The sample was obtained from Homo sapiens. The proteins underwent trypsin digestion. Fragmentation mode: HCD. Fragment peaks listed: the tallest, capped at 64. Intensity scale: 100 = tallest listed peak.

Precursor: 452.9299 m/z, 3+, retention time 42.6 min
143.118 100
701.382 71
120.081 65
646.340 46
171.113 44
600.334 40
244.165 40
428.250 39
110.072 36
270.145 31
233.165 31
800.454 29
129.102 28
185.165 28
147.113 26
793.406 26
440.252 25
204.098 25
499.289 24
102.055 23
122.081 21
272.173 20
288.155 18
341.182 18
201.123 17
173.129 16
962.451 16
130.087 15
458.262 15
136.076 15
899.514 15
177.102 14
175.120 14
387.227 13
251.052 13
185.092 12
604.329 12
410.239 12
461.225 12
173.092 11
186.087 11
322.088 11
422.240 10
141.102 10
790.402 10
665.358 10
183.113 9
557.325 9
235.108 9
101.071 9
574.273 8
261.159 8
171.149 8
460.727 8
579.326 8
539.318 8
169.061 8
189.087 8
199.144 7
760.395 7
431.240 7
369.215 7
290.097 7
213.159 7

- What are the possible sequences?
  AVSTVVVTTAPSPK (confidence 0.99)

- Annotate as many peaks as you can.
  129.10,y(1)-H2O
130.09,y(1)-NH3
143.12,a(2)
147.11,y(1)
171.11,b(2)
171.15,int VV-CO
173.09,int TA
173.13,int TV-CO
183.11,int TV-H2O
185.09,int PS
189.09,int ST
199.14,int VV
201.12,int TV
244.17,y(2)
270.15,int TAP
288.16,int VST
341.18,b(4)-H2O
387.23,int VSTV
410.24,y(4)-H2O
428.25,y(4)
440.25,b(5)-H2O
458.26,b(5)
499.29,y(5)
539.32,b(6)-H2O
557.33,b(6)
600.33,y(6)
701.38,y(7)
800.45,y(8)
899.51,y(9)

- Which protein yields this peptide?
  Nuclear factor related to kappa-B-binding protein (NFRKB, Q6P4R8), residues 1280 to 1293.

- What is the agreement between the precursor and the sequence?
  theoretical_mz=452.9293; error=+1.4 ppm.

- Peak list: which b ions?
  b2, b5 and b6.